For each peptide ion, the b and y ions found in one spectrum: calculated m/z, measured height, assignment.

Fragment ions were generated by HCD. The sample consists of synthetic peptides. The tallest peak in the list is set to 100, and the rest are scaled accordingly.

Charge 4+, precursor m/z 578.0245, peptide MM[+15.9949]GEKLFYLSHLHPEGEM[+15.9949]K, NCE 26
147.113 20 y1
279.083 9 b2
294.148 12 y2
353.657 42 y6++
422.187 10 y7++
427.201 8 b7++
478.729 6 y8++
486.234 7 y12+++
508.733 7 b8++
535.257 32 y13+++
535.263 32 b13+++
547.258 16 y9++
565.275 5 b9++
590.774 46 y10++
593.242 7 b5
609.255 5 y5
615.650 7 y15+++
647.316 54 y11++
672.650 20 b17+++
677.320 7 b11++
677.672 100 y17+++
706.308 33 y6
706.326 33 b6
721.662 10 b18+++
726.683 59 y18+++
728.848 61 y12++
733.862 6 b12++
802.382 57 y13++
802.392 57 b13++
853.395 10 b7
858.924 9 y14++
1016.458 7 b8

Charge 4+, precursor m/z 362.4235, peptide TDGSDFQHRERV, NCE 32
118.086 7 y1
217.082 9 b2
274.187 8 y2
280.169 4 y4++
324.510 6 y7+++
348.699 32 y5++
362.853 4 y8+++
391.863 7 y9+++
403.230 8 y3
412.728 37 y6++
486.262 100 y7++
543.776 75 y8++
587.292 33 y9++
615.802 9 y10++

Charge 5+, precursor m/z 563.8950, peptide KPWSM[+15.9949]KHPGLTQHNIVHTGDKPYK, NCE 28
147.113 15 y1
226.155 9 b2
268.166 6 y4++
404.714 36 y7++
407.229 9 y3
456.231 22 b7++
470.249 20 y12+++
473.243 15 y8++
515.598 18 b13+++
522.777 11 y9++
553.612 34 b14+++
579.319 11 y10++
591.307 19 b15+++
603.320 9 y16+++
624.330 17 b16+++
635.671 96 y17+++
636.341 100 y11++
640.334 14 b11++
704.364 25 b12++
704.870 26 y12++
707.372 19 y6
774.397 14 b6
808.420 17 y7
945.479 9 y8